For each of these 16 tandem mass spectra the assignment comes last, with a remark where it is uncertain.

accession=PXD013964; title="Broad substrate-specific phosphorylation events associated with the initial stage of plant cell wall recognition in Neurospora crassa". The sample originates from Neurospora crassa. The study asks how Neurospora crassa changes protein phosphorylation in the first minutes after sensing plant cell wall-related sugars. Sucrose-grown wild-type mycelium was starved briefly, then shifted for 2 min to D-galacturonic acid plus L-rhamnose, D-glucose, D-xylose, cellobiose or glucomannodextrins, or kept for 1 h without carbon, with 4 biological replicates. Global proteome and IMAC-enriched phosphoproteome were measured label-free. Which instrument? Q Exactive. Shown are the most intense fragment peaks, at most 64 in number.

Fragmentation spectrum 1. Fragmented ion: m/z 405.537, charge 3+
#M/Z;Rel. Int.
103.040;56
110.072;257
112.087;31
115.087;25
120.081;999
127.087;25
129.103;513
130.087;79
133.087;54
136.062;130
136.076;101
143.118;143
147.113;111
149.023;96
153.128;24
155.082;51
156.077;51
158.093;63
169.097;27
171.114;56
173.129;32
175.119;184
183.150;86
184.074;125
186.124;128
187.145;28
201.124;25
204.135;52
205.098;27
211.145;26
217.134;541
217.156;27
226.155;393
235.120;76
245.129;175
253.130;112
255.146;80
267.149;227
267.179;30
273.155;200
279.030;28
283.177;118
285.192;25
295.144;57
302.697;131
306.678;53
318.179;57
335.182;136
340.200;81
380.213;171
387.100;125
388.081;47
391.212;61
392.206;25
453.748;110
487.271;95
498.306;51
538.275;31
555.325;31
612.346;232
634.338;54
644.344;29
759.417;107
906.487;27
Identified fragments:
  120.08 imm F
  129.10 y1-H2O+
  130.09 y1-NH3+
  147.11 y1+
  183.15 a2+
  186.12 y2-H2O+
  201.12 y4-H3PO4++
  204.14 y2+
  211.15 b2+
  273.16 y3-H3PO4+
  283.18 int(GPK)
  306.68 y7-H3PO4++
  340.20 b3-H2O+
  380.21 y8-H3PO4++
  453.75 y9-H3PO4++
  487.27 b4-H2O+
  498.31 y5-H3PO4+
  555.33 y6-H3PO4+
  612.35 y7-H3PO4+
  759.42 y8-H3PO4+
  906.49 y9-H3PO4+
Likeliest peptide: LPFFGGPKS[Phospho]GK
Conf.: 99%
Elemental formula: C55H84N13O16P
Neutral mass: 1213.589 Da

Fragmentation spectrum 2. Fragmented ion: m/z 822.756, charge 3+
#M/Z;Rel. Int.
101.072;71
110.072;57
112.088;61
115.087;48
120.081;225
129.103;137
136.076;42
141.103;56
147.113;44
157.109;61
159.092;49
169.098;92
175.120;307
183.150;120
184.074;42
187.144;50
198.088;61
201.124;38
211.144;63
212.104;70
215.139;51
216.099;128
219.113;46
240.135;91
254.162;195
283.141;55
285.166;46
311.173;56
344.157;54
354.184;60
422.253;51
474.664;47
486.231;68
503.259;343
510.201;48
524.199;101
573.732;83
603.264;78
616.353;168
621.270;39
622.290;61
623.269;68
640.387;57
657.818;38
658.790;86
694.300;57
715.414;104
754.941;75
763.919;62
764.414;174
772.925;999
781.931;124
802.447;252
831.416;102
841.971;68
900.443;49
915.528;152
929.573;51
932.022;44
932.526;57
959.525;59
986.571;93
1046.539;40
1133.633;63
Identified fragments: no assignments
Likeliest peptide: unassigned
Neutral mass: 2465.246 Da

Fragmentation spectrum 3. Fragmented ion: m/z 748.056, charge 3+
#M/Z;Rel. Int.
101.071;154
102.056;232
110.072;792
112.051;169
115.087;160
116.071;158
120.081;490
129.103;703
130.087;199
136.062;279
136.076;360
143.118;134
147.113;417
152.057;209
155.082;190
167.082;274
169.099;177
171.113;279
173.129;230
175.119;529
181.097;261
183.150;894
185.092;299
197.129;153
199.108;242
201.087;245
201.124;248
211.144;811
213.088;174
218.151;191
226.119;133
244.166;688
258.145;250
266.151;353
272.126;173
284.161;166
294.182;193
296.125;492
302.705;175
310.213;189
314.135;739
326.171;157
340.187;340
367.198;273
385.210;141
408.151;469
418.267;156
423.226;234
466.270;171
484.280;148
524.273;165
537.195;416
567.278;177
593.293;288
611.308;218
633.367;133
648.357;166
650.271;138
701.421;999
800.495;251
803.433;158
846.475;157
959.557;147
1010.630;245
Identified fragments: no assignments
Likeliest peptide: no reliable match
Neutral mass: 2241.146 Da

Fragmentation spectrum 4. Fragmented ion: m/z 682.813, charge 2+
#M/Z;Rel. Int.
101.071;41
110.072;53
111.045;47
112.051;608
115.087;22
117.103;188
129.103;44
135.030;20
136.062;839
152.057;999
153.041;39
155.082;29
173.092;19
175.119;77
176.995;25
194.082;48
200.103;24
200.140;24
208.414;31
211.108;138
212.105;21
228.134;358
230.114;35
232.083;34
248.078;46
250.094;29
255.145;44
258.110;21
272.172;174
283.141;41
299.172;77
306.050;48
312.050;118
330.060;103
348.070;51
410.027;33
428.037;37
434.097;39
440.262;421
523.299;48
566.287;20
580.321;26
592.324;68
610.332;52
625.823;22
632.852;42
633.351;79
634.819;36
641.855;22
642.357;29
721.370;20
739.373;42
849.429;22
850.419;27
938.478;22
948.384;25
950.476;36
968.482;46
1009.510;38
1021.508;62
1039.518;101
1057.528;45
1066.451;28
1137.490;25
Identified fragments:
  101.07 imm Q
  175.12 y1+
  200.14 a2+
  211.11 b2-NH3+
  228.13 b2+
  255.15 y2-NH3+
  272.17 y2+
  299.17 b3+
  440.26 y4+
  523.30 y5-H3PO4+
  610.33 y6-H3PO4+
  739.37 y7-H3PO4+
  948.38 y8-NH3+
  968.48 y9-H3PO4+
  1039.52 y10-H3PO4+
  1066.45 y9+
  1137.49 y10+
Likeliest peptide: VQATQEST[Phospho]PAPR
Conf.: 75%
Also possible: VQATQES[Phospho]TPAPR (25%)
The doubt is over which residue is modified.
Neutral mass: 1363.611 Da

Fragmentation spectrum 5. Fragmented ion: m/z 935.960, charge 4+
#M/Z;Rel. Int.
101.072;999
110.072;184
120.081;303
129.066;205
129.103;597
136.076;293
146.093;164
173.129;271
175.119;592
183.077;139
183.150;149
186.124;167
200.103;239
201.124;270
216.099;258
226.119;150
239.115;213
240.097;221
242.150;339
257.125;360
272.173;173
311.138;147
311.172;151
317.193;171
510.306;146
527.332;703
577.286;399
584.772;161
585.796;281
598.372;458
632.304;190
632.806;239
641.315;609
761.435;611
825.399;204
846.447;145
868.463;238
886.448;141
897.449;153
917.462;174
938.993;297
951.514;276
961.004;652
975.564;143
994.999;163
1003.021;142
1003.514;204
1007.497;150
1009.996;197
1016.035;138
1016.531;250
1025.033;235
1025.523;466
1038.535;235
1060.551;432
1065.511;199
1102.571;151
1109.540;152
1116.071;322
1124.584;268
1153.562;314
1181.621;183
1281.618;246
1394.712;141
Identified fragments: no assignments
Likeliest peptide: unknown
Neutral mass: 3739.811 Da

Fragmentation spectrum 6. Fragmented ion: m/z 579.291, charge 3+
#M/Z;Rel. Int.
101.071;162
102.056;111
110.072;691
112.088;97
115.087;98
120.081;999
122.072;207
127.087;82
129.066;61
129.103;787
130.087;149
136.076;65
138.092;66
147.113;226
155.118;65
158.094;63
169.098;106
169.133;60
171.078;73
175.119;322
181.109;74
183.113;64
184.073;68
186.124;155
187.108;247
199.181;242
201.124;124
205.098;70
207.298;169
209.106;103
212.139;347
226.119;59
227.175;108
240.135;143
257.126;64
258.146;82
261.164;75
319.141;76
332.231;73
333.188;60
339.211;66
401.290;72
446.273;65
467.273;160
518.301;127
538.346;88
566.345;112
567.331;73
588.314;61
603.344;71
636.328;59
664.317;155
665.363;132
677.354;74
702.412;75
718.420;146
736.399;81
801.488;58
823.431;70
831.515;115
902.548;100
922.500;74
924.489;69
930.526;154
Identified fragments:
  101.07 imm Q
  102.06 imm E
  112.09 imm R-NH3
  120.08 imm F
  127.09 b2-NH3++
  129.10 y1-H2O+
  130.09 y1-NH3+
  147.11 y1+
  332.23 y3+
  333.19 y6++
  339.21 b3-H3PO4+
  467.27 b4-H3PO4+
  518.30 y5+
  566.35 b5-H3PO4+
  636.33 a5+
  664.32 b5+
  665.36 y6+
  736.40 y7+
  823.43 y8+
  924.49 y9+
Likeliest peptide: RIS[Phospho]QVFTSAFGEGKK isolated at M+1
Conf.: 99%
Elemental formula: C74H120N21O25P
Neutral mass: 1734.851 Da (M+1 peak)

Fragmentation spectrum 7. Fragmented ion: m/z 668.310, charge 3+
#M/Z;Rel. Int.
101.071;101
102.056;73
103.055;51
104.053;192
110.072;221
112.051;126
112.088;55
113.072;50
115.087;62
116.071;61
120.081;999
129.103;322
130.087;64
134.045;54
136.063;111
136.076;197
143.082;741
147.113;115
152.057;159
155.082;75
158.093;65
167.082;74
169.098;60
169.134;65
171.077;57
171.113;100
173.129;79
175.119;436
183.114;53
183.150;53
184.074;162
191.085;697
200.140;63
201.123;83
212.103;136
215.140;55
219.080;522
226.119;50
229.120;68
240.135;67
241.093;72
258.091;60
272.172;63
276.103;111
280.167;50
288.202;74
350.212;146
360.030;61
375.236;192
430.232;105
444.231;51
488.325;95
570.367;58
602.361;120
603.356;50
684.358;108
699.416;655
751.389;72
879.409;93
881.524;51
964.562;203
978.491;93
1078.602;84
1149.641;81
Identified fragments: no assignments
Likeliest peptide: no reliable match
Neutral mass: 2001.908 Da

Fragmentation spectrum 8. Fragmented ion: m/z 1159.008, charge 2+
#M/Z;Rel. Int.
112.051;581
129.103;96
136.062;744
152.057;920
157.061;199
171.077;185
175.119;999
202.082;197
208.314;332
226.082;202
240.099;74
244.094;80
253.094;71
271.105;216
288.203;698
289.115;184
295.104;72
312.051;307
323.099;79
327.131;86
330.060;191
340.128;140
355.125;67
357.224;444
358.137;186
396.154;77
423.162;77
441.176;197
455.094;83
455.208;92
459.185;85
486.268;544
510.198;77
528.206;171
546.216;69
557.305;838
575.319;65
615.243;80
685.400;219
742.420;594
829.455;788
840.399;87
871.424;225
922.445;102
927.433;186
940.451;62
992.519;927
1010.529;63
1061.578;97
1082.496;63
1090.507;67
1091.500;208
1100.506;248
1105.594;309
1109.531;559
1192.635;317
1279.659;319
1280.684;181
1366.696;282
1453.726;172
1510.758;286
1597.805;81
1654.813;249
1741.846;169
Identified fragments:
  175.12 y1+
  202.08 b3+
  271.11 b4-H2O+
  288.20 y2+
  289.12 b4+
  357.22 y3-H3PO4+
  358.14 b5-H2O+
  455.21 y3+
  459.19 b6-H2O+
  486.27 y4-H3PO4+
  546.22 b7-H2O+
  557.31 y5-H3PO4+
  685.40 y6-H3PO4+
  742.42 y7-H3PO4+
  829.46 y8-H3PO4+
  840.40 y7+
  871.42 y18-H3PO4++
  927.43 y8+
  992.52 y9-H3PO4+
  1090.51 y9+
  1091.50 y9+ isotope
  1105.59 y10-H3PO4+
  1192.64 y11-H3PO4+
  1279.66 y12-H3PO4+
  1366.70 y13-H3PO4+
  1453.73 y14-H3PO4+
  1510.76 y15-H3PO4+
  1654.81 y17-H3PO4+
  1741.85 y18-H3PO4+
Likeliest peptide: GGSSSTSGSGSSSSIYSGKAES[Phospho]IR isolated at M+1
Conf.: 99%
Elemental formula: C88H147N28O43P
Neutral mass: 2316.001 Da (M+1 peak)

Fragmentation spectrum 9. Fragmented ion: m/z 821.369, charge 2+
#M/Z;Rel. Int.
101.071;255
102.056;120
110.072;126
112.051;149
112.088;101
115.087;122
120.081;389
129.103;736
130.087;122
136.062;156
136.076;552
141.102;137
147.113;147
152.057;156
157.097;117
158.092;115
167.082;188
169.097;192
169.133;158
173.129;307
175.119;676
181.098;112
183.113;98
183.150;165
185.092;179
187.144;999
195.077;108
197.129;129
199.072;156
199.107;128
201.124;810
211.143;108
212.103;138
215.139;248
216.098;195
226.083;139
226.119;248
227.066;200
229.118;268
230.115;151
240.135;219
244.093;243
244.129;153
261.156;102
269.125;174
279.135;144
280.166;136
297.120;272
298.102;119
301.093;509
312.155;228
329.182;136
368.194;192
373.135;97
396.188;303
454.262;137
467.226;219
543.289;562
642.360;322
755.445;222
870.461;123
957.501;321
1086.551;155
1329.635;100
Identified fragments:
  102.06 imm E
  112.09 imm R-NH3
  158.09 y1-NH3+
  175.12 y1+
  187.14 a2+
  197.13 b2-H2O+
  215.14 b2+
  312.16 b3-NH3+
  329.18 b3+
  373.14 int(NEE)
  543.29 y5-H3PO4+
  642.36 y6-H3PO4+
  755.45 y7-H3PO4+
  870.46 y8-H3PO4+
  957.50 y9-H3PO4+
  1086.55 y10-H3PO4+
  1329.64 y12-H3PO4+
Likeliest peptide: TLNEESDLVGS[Phospho]LER
Conf.: 99%
Elemental formula: C64H109N18O30P
Neutral mass: 1640.723 Da

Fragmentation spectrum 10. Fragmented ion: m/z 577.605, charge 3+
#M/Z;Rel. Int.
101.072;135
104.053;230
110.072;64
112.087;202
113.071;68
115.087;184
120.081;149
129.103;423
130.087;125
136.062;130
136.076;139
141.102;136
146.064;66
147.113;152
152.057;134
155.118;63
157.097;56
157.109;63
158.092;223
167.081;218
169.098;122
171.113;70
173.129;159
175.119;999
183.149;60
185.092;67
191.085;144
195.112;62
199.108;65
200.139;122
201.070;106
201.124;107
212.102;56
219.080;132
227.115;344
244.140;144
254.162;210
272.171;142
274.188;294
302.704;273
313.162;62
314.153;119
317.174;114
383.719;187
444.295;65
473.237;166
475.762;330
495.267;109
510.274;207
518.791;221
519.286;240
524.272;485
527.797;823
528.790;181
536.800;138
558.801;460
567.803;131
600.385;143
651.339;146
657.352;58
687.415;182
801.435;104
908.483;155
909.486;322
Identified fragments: no assignments
Likeliest peptide: none found
Neutral mass: 1729.793 Da

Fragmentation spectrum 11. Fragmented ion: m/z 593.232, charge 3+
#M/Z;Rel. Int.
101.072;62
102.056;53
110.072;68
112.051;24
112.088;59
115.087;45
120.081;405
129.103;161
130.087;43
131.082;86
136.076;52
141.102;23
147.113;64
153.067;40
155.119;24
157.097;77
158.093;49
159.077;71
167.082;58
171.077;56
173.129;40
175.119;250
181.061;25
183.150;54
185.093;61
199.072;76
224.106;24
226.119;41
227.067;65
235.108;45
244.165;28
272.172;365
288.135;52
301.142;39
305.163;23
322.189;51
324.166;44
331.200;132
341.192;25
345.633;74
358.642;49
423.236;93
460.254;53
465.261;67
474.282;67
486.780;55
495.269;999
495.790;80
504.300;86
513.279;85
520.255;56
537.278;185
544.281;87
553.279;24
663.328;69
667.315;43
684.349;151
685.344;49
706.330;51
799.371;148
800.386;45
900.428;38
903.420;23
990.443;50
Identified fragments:
  101.07 a1+
  112.09 imm R-NH3
  120.08 imm F
  158.09 y1-NH3+
  175.12 y1+
  199.07 b2-NH3+
  305.16 y2-NH3+
  322.19 y2+
  423.24 y3+
  520.26 y4-NH3+
  537.28 y4+
  667.32 y5-NH3+
  684.35 y5+
  685.34 y5+ isotope
  799.37 y6+
  800.39 y6+ isotope
  900.43 y7+
Likeliest peptide: QSS[Phospho]NTS[Phospho]LTDFNTFR
Conf.: 35%
Also possible: QSSNT[Phospho]S[Phospho]LTDFNTFR (20%); QSS[Phospho]NT[Phospho]SLTDFNTFR (15%); QS[Phospho]SNTS[Phospho]LTDFNTFR (10%); another sequence or form (20%)
The doubt is over which residue is modified.
Neutral mass: 1776.674 Da

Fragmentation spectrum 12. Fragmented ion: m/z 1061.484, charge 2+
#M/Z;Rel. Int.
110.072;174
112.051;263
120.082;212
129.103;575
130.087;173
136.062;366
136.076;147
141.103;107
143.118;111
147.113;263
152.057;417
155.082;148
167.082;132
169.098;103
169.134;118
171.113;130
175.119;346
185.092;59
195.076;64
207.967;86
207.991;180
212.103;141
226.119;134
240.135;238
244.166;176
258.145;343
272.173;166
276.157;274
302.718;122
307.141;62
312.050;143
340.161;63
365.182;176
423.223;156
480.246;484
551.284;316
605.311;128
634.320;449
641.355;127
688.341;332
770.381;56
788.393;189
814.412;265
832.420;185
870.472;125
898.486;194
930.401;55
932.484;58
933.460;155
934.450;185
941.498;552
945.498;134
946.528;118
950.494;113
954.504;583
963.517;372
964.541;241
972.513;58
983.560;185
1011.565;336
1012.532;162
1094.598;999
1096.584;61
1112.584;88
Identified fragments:
  120.08 imm F
  129.10 y1-H2O+
  130.09 y1-NH3+
  147.11 y1+
  258.15 y2-H2O+
  276.16 y2+
  423.22 y3+
  480.25 y4+
  551.28 y5+
  634.32 y6-H3PO4+
  688.34 b8+
  832.42 y8-H3PO4+
  870.47 a10+
  898.49 b10+
  930.40 y8+
  933.46 y18-H3PO4++
  983.56 a11+
  1011.57 b11+
  1094.60 b12-H3PO4+
Likeliest peptide: TGSTAGGRPIIT[Phospho]PTT[Phospho]AGFEK
Conf.: 75%
Also possible: TGSTAGGRPIIT[Phospho]PT[Phospho]TAGFEK (25%)
The doubt is over which residue is modified.
Neutral mass: 2120.953 Da

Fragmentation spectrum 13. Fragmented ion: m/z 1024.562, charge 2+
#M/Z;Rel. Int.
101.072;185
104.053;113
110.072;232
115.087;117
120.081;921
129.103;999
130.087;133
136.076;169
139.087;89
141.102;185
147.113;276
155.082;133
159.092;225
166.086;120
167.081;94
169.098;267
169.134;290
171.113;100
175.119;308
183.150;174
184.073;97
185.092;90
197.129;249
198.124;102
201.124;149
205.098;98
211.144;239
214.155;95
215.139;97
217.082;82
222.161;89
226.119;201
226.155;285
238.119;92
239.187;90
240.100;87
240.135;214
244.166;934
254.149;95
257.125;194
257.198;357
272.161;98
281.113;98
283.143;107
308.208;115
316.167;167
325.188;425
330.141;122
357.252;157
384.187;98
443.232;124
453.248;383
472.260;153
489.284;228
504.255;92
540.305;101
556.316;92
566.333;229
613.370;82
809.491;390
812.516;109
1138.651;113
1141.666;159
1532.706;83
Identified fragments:
  101.07 imm Q
  129.10 y1-H2O+
  130.09 y1-NH3+
  136.08 imm Y
  147.11 y1+
  226.16 y2-H2O+
  239.19 b2-H2O+
  244.17 y2+
  257.20 b2+
  325.19 int(PVQ)
  357.25 y3+
  453.25 int(PVQQ)
  489.28 b4-H3PO4+
  540.31 int(PLISE)
  566.33 int(PVQQL)
  613.37 y5+
  809.49 y7+
  812.52 b7-H3PO4+
  1138.65 y10+
  1141.67 b10-H3PO4+
Likeliest peptide: KKS[Phospho]YPLISEIPVQQLPK
Conf.: 95%
Elemental formula: C92H155N22O28P
Neutral mass: 2047.109 Da

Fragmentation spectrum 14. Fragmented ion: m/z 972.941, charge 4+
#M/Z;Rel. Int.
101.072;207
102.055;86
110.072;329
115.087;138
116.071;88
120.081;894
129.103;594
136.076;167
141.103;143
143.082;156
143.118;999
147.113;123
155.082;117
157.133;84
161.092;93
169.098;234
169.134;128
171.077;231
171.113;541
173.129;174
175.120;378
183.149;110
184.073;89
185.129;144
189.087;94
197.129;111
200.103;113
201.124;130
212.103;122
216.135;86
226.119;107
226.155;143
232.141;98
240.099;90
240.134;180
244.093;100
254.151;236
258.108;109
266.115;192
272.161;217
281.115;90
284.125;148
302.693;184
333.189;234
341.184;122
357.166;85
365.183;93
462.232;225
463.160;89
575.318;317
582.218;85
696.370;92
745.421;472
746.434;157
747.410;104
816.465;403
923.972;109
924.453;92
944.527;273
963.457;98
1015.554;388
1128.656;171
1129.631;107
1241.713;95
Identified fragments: no assignments
Likeliest peptide: unassigned
Neutral mass: 3887.735 Da

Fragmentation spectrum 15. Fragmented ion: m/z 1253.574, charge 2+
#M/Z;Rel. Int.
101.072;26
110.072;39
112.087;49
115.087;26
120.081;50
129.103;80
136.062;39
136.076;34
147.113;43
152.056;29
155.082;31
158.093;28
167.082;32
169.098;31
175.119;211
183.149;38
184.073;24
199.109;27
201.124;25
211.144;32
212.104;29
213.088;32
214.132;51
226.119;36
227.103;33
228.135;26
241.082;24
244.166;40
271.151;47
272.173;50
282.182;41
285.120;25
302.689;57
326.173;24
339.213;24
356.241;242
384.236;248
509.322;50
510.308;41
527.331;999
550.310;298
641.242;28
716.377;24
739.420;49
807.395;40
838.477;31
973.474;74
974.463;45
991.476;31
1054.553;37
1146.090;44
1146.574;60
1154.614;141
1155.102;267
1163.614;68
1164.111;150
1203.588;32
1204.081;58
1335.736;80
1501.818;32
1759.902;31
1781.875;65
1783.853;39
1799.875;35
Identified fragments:
  112.09 imm R-NH3
  158.09 y1-NH3+
  169.10 int(PA)
  175.12 y1+
  183.15 int(IP-CO)
  201.12 int(IS)
  211.14 int(IP)
  213.09 int(PD)
  214.13 b2+
  228.14 int(GGI)
  271.15 b3+
  282.18 int(PAI)
  326.17 int(EVP)
  356.24 a4+
  384.24 b4+
  510.31 y5-NH3+
  527.33 y5+
  550.31 b6-H3PO4+
  739.42 y7+
  807.40 b8-H3PO4+
  838.48 y8+
  1054.55 y10+
  1203.59 p-H3PO4++
  1204.08 p-H3PO4++ isotope
  1335.74 y13+
  1501.82 y15-H3PO4+
Likeliest peptide: RGGIPS[Phospho]PC[Carbamidomethyl]PS[Phospho]PAISEVPDPLAAR isolated at M+2
Conf.: 95%
Elemental formula: C101H168N30O38P2S
Neutral mass: 2505.133 Da (M+2 peak)

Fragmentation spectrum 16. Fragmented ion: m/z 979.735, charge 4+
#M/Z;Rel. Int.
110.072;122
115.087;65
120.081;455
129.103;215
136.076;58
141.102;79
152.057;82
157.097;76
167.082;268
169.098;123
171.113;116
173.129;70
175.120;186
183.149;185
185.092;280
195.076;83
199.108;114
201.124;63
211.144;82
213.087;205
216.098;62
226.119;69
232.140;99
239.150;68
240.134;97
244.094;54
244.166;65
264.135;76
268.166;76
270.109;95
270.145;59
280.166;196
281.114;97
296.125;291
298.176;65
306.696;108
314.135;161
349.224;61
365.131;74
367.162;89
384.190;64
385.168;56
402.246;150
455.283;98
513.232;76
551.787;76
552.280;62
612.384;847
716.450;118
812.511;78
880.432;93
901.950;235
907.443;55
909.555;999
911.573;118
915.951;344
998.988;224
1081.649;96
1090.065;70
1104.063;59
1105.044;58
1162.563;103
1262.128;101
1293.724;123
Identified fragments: no assignments
Likeliest peptide: unassigned
Neutral mass: 3914.911 Da